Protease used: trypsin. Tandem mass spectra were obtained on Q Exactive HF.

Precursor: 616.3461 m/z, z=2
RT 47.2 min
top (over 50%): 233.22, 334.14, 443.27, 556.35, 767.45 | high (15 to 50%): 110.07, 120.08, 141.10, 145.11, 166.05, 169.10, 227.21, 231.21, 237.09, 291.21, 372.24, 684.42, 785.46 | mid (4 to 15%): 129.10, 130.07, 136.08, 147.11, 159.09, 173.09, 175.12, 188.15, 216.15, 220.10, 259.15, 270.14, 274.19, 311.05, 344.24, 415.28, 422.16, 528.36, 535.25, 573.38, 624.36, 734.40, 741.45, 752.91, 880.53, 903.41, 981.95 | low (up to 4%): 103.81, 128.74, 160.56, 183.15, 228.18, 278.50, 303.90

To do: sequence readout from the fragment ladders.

With a charge of 2+, the precursor at m/z 616.3461 amounts to 1230.678 Da as a neutral molecule.

y ladder as read from the C-terminus, with water plus a proton (19.018) as the base:
y1 166.05: +147.03 = M(+15.99)
y2 237.09: +71.04 = A
y3 334.14: +97.05 = P
Delta (MH+ - last y): 897.54 = a gap (residues unknown)

b series, N-terminal end first, starting from the mass of a proton (1.007):
b1 259.15: +258.14 = N with the terminal +144.10
b2 372.24: +113.09 = L/I
b3 443.27: +71.03 = A
b4 556.35: +113.08 = L/I
b5 684.42: +128.07 = Q
b6 785.46: +101.04 = T

Given the precursor mass, the b ion at 785.46 and the y ion at 334.14 break bonds that are 113.09 apart: L/I

The matched sequence, [+144.1021]-NLALQTLPAM[+15.9949], has a theoretical mass of 1230.676 Da. The masses do not tell L from I, so that choice is not read from the ladders.

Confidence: high
Matched peaks:
- internal-PA-CO, 141.10
- tag ion, 145.11
- y1, 166.05
- internal-PA, 169.10
- y2-CH4SO, 173.09
- y2, 237.09
- b1, 259.15
- y3-CH4SO, 270.14
- y3, 334.14
- a2, 344.24
- b2, 372.24
- a3, 415.28
- b3, 443.27
- b4, 556.35
- b5, 684.42
- b6-H2O, 767.45
- b6, 785.46
- b7-H2O, 880.53